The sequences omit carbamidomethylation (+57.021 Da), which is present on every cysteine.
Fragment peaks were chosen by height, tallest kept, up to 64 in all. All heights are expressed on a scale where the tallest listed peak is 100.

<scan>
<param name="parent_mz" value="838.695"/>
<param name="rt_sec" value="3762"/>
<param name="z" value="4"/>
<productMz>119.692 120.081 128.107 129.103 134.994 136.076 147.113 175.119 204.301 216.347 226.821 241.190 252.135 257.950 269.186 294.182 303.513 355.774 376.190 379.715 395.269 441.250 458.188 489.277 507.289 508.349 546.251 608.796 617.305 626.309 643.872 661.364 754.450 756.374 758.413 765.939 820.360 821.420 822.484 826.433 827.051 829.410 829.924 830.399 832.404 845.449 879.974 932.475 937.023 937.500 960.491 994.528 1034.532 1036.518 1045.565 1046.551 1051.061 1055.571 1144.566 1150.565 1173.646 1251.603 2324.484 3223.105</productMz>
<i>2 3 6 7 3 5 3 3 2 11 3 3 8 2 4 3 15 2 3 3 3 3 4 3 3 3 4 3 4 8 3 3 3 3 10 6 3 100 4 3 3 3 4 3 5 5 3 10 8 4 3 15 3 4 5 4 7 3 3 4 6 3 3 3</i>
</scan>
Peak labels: y(1) +R at 175.12; y(3) +NS at 376.19; y(4) +L at 489.28; y(6) +AT at 661.36; y(7) +P at 758.41; y(7) 2+ at 379.72; y(8) +S at 845.45; y(9) +S at 932.48; y(10) +L at 1045.57; y(11) +K at 1173.65; y(12) 2+ +I at 643.87; y(14) 2+ +ML at 765.94; y(15) 2+ +I at 822.48; y(17) 2+ +ND at 937.02; y(18) 2+ +D at 994.53; y(19) 2+ +L at 1051.06; b(2) +(+42.01)-II at 269.19; b(4) +TH at 507.29; b(9) at 1036.52; b(10) +N at 1150.57; b(11) +T at 1251.60; b(11) 2+ at 626.31; b(11)-H2O 2+ at 617.31; a(1) at 128.11; a(2) at 241.19; internal-LDND at 458.19; imm. F at 120.08
Shortlist:
- (+42.01)-IITHPNFNGNTLDNDIMLIKLSSPATLNSR - 0.85
Explained intensity: 36% | Bonds covered: 19 of 29 | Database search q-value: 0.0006 | Precursor neutral mass: 3350.751 Da | Stretches of unproven order: I1-I2, T3-H4, P5-G9, N14-D15, M17-L18, A25-T26, N28-S29

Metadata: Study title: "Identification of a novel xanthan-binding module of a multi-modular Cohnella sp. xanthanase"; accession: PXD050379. The sample originates from Cohnella sp. Culture supernatants in LDS buffer, short NuPAGE run, in-gel trypsin digestion; nanoLC C18 110 min gradient on Q Exactive HF-X, positive DDA HCD; MaxQuant LFQ. Experimental condition: strain: 56 VKM B-36720; genome: JAZDQE000000000; material: culture supernatant (secretome); extract: in-gel tryptic digest. Enzyme: trypsin. Precursors were fragmented using HCD.